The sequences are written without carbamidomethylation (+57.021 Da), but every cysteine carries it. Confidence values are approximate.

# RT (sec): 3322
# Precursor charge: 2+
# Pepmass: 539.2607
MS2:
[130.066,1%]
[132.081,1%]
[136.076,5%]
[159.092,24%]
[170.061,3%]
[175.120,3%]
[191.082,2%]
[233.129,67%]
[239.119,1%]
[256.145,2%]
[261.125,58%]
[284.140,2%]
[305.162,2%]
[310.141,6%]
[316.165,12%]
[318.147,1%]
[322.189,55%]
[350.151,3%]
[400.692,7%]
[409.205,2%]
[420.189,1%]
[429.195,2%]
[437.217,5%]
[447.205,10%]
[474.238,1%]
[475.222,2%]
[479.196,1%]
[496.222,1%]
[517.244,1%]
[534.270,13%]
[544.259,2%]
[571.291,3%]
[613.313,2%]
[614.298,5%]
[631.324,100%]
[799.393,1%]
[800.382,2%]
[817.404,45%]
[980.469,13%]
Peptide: PYWPPDFR
ID confidence: secure, 99%
Alternatives: nothing close
Modifications: none
Chemical formula: C54H68N12O12
Calculated mass: 1076.5080 Da
Matched intensity: 96%
Bond coverage: 7 of 7
Protein match: Insulin receptor (INSR, P06213)
Residues: 518-525
Organism: Homo sapiens
Neutral mass: 1076.507 Da
Order not shown by the fragments: none
Labelled peaks: {"y1": 175.12, "y2": 322.19, "y3": 437.22, "y4": 534.27, "y5": 631.32, "y5^2": 316.17, "y6": 817.40, "y6^2": 409.21, "y7": 980.47, "b2": 261.13, "b3": 447.21, "b4": 544.26, "y2-17": 305.16, "y3-17": 420.19, "y4-17": 517.24, "y5-18": 613.31, "y5-17": 614.30, "y6-18": 799.39, "y6-17": 800.38, "y6-17^2": 400.69, "b3-18": 429.20, "a2": 233.13, "int. WP-28": 256.15, "int. WP": 284.14, "int. PPD": 310.14, "int. YW": 350.15, "int. WPPD": 496.22, "imm Y": 136.08, "imm W": 159.09}

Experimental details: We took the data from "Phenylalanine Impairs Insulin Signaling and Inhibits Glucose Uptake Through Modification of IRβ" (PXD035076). The sample was obtained from Homo sapiens. The sample: strain: HepG2; material: cells; genotype: ectopic expression of FLAG-tagged insulin receptor; extract: anti-FLAG immunoprecipitation of insulin receptor, on-bead trypsin digest. Protease: trypsin. Acquisition: HCD on Orbitrap Fusion Lumos.